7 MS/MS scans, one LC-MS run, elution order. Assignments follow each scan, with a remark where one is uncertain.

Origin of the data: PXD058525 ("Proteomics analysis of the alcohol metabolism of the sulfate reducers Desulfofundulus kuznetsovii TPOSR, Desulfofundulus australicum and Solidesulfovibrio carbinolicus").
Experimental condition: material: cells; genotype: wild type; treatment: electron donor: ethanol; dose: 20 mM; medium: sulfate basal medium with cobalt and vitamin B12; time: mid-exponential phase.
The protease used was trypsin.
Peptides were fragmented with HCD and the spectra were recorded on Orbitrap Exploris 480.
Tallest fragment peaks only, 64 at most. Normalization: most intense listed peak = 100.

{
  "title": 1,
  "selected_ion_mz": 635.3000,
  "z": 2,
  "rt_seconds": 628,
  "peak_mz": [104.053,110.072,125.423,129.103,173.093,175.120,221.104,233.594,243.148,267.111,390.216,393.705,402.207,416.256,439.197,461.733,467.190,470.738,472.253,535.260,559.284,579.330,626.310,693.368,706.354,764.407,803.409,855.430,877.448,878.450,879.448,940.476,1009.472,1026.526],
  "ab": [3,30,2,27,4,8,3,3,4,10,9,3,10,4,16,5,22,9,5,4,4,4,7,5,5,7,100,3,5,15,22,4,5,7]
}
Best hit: AEEHPFSPAER
Conf.: confident, 99%
Also possible: none found
Monoisotopic mass: 1268.5786 Da | Bond coverage: 7 of 10 | Source protein: Transferase (C3Y92_04720, A0A4V0YQK1)
Ion assignments:
110.072: immonium H
173.093: a(2)+
175.120: y(1)+
267.111: internal-EH
402.207: y(7)++
439.197: b(8)-H2O++
461.733: y(8)-H2O++
467.190: b(4)+
470.738: y(8)++
472.253: y(4)+
535.260: y(9)++
559.284: y(5)+
706.354: y(6)+
803.409: y(7)+
940.476: y(8)+

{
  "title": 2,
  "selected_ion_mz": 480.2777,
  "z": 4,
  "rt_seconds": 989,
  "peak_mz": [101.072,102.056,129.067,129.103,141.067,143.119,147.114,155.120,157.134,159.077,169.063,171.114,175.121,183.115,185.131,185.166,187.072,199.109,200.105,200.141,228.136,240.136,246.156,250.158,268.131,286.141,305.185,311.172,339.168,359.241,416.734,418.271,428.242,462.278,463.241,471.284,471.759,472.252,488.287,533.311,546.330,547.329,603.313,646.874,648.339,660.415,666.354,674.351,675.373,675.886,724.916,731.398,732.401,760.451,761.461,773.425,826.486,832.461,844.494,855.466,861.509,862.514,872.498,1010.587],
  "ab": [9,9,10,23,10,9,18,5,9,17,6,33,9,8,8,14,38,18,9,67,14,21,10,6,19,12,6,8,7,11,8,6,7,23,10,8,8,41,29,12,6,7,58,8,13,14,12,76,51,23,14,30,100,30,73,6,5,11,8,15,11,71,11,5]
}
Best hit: GEVIAVGPGKLAEDGKHLK
Conf.: fairly confident, 90%
Also possible: none found
Monoisotopic mass: 1917.0684 Da | Bond coverage: 5 of 18 | Source protein: Co-chaperonin GroES (groES, A0A4P6HPJ2)
Ion assignments:
102.056: immonium E
129.103: y(1)-H2O+
147.114: y(1)+
159.077: a(2)+
169.063: b(2)-H2O+
187.072: b(2)+
268.131: b(3)-H2O+
286.141: b(3)+
646.874: y(12)++
724.916: y(14)++
Probably mixed in: EGVADELAR (2+, m/z 480.25): y(1)+ 175.121, y(2)+ 246.156, y(3)+ 359.241, y(4)+ 488.287, y(5)+ 603.313, y(6)+ 674.351

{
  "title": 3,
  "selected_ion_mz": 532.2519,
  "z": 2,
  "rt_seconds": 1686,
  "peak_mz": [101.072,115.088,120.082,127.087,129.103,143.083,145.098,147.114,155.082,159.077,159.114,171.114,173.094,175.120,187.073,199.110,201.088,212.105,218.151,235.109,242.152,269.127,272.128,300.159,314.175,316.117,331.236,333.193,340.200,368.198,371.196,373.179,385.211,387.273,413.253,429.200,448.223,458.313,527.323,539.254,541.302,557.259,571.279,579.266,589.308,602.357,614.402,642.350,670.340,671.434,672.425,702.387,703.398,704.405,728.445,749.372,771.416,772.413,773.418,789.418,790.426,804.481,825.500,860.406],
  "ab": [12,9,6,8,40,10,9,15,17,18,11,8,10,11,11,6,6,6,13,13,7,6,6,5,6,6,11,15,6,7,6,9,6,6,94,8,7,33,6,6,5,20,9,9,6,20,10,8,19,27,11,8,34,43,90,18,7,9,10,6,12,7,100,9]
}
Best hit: DAQGLMDWK
Conf.: fairly confident, 90%
Also possible: none found
Monoisotopic mass: 1062.4804 Da | Bond coverage: 6 of 8 | Source protein: Nucleotidyltransferase family protein (C3Y92_00695, A0A4P6HGF6)
Ion assignments:
101.072: immonium Q
129.103: y(1)-H2O+
147.114: y(1)+
159.077: a(2)+
187.073: b(2)+
333.193: y(2)+
448.223: y(3)+
579.266: y(4)+
749.372: y(6)+
860.406: y(7)-NH3+
Probably mixed in: DFKPTLSVTAAELAK (3+, m/z 530.97): y(2)+ 218.151, y(3)+ 331.236, y(6)+ 602.357, b(6)+ 702.387, b(7)+ 789.418

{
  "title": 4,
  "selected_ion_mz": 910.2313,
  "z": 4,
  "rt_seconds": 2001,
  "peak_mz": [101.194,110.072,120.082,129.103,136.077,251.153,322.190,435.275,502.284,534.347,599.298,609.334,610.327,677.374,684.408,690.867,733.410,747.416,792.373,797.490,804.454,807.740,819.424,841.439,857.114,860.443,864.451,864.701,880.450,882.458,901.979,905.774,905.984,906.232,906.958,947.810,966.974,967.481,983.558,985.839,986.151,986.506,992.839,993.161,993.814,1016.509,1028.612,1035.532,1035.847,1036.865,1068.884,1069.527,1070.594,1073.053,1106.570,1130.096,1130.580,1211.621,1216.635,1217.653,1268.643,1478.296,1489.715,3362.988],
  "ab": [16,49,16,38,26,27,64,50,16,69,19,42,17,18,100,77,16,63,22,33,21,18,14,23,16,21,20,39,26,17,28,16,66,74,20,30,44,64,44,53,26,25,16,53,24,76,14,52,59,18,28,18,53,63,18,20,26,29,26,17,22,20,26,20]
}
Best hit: LAHLVKPEDVDYLIVNHVEMDHSGELPELVAR
Conf.: fairly confident, 90%
Also possible: none found
Monoisotopic mass: 3636.8610 Da | Bond coverage: 15 of 31 | Source protein: MBL fold metallo-hydrolase (C3Y92_04040, A0A4P6HJ40)
Ion assignments:
110.072: immonium H
136.077: immonium Y
251.153: internal-HL
322.190: b(3)+
435.275: b(4)+
502.284: b(9)++
534.347: b(5)+
609.334: b(11)++
684.408: y(6)+
690.867: b(12)++
747.416: b(13)++
797.490: y(7)+
905.984: parent-NH3++++
906.232: parent-NH3++++ iso1
947.810: b(25)+++
966.974: y(17)++
967.481: y(17)++ iso1
983.558: y(9)+
992.839: y(26)+++
1016.509: y(18)++
1035.532: y(27)+++
1070.594: y(10)+
1073.053: y(19)++
1217.653: b(11)+
1268.643: y(22)++

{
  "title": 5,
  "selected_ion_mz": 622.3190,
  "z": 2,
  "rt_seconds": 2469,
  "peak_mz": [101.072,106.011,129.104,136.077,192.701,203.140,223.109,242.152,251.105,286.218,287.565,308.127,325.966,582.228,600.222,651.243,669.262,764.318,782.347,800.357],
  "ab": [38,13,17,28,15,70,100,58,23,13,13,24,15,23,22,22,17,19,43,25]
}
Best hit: SYGYESILQIA
Conf.: confident, 99%
Also possible: none found
Monoisotopic mass: 1242.6132 Da | Bond coverage: 5 of 10 | Source protein: Adenine phosphoribosyltransferase (apt, A0A4P6HLM6)
Ion assignments:
101.072: immonium Q
136.077: immonium Y
203.140: y(2)+
223.109: a(2)+
242.152: internal-LQ
251.105: b(2)+
308.127: b(3)+
582.228: b(5)-H2O+
600.222: b(5)+
669.262: b(6)-H2O+
782.347: b(7)-H2O+
800.357: b(7)+

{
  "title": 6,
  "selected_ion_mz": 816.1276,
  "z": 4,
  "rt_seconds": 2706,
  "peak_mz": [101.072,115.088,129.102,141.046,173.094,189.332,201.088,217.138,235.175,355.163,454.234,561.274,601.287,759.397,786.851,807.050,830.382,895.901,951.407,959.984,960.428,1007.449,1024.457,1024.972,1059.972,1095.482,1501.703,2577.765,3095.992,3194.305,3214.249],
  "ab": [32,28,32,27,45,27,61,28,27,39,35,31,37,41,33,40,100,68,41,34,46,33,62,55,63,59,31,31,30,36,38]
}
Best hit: EATAVAESLAEAAEQMSAQIGHSTEGMEEQR
Conf.: tentative, 60%
Also possible: none found
Ion assignments:
101.072: immonium Q
173.094: a(2)+
201.088: b(2)+
355.163: b(4)-H2O+
454.234: b(5)-H2O+
561.274: y(4)+
830.382: y(15)++
895.901: y(16)++
951.407: y(17)-NH3++
1024.457: y(18)++
1059.972: y(19)++
1095.482: y(20)++
1501.703: y(13)+

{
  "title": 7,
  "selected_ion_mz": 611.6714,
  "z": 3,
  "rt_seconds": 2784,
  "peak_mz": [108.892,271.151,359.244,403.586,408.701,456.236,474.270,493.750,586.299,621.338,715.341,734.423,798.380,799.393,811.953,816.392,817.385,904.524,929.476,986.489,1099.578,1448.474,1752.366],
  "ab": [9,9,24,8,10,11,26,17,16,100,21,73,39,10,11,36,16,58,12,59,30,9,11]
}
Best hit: NRVTDETLGLLFDLAR
Conf.: confident, 99%
Also possible: none found
Monoisotopic mass: 1831.9792 Da | Bond coverage: 10 of 15 | Source protein: Glucose-6-phosphate isomerase (pgi, A0A4P6HNT4)
Ion assignments:
271.151: b(2)+
359.244: y(3)+
408.701: b(7)++
456.236: b(8)-H2O++
474.270: y(4)+
493.750: b(9)++
586.299: b(5)+
621.338: y(5)+
715.341: b(6)+
734.423: y(6)+
798.380: b(7)-H2O+
816.392: b(7)+
904.524: y(8)+
929.476: b(8)+
986.489: b(9)+
1099.578: b(10)+